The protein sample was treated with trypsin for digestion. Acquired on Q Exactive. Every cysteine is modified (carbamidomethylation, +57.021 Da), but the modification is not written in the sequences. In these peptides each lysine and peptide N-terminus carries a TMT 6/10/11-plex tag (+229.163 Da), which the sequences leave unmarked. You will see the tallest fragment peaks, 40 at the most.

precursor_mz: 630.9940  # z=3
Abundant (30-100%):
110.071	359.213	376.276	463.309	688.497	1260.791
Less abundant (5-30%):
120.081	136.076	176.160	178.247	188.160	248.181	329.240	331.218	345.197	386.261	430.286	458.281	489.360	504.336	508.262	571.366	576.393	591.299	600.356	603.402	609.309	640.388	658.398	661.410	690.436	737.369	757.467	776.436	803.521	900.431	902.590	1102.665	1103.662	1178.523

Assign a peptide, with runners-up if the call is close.
DYTQYYDHISK
Probability correct: 99%

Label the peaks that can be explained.
imm H: 110.071
imm Y: 136.076
b1: 345.197
y1: 376.276
y2: 463.309
b2: 508.262
y3: 576.393
b3-H2O: 591.299
b3: 609.309
b4: 737.369
b5: 900.431
b7: 1178.523

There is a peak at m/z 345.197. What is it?
The ion b1 accounts for m/z 345.197: the first residue (D), charge 1+.

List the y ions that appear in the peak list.
y1, y2 and y3.

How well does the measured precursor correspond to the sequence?
The calculated value is m/z 630.9928, and the resulting error is +1.9 ppm.

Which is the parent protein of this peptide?
Translation initiation factor eIF2 assembly protein (CDC123, O75794), residues 194 to 204.